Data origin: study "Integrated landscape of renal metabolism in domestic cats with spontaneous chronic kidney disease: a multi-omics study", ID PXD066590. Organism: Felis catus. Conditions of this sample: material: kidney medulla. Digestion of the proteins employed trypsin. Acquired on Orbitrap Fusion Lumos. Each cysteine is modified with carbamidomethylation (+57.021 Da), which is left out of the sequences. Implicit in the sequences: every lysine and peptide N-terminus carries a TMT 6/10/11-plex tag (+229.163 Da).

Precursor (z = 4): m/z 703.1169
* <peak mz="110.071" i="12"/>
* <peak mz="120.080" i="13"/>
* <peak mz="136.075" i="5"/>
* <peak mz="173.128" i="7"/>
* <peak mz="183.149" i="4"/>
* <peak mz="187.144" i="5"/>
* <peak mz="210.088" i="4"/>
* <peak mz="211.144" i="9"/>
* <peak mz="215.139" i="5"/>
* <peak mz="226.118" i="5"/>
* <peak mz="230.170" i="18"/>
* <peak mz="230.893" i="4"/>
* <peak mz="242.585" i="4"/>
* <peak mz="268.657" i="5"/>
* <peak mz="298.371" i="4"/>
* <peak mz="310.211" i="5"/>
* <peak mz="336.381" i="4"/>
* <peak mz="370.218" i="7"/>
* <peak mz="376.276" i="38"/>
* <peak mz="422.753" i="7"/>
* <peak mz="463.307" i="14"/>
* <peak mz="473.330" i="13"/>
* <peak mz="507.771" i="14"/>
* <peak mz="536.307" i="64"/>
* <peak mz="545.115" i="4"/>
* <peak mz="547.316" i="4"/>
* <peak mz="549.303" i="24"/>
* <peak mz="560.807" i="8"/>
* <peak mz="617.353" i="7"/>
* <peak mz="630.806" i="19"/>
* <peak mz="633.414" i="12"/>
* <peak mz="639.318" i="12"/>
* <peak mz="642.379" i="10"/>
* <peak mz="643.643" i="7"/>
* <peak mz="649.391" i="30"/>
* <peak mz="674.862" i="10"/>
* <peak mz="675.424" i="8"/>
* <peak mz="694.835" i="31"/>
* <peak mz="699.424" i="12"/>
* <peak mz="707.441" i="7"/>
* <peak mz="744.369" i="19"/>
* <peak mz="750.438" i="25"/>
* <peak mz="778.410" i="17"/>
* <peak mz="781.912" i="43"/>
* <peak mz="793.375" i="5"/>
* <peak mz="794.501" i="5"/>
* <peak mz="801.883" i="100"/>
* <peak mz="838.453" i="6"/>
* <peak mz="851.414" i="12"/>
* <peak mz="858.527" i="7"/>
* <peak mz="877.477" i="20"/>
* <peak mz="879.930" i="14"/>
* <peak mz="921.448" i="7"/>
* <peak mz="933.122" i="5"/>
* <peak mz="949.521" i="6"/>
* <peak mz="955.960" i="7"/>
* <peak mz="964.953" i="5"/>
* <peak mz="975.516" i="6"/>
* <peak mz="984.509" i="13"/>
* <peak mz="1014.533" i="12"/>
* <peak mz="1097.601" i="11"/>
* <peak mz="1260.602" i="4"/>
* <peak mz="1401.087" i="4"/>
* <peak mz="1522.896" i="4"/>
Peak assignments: y1 +K 376.276; y2 +C 536.307; y2^2 268.657; y3 +L 649.391; y4 +T 750.438; b4 778.410; b5 +V 877.477; b6 +H 1014.533; b6^2 507.771; b8 +MD 1260.602; b8^2 630.806; b9^2 +Q 694.835; b10^2 +V 744.369; b11^2 +D 801.883; b12^2 +V 851.414; b13^2 +G 879.930; b11-NH3^2 793.375; b14-H2O^2 921.448; LT-CO internal 187.144; LT internal 215.139; imm. H 110.071; imm. Y 136.075; tag ion 230.170
Matches: {"AYWQVHMDQVDVGTSLTLCK": "almost certain"}
Molecular formula: C119[13C]8H199N29[15N]2O36S2
Monoisotopic mass: 2808.4345 Da
Mass error: +1.4 ppm
Intensity explained: 58%
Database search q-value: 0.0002
Stretches of unproven order: A1-Q4, M7-D8, T14-L16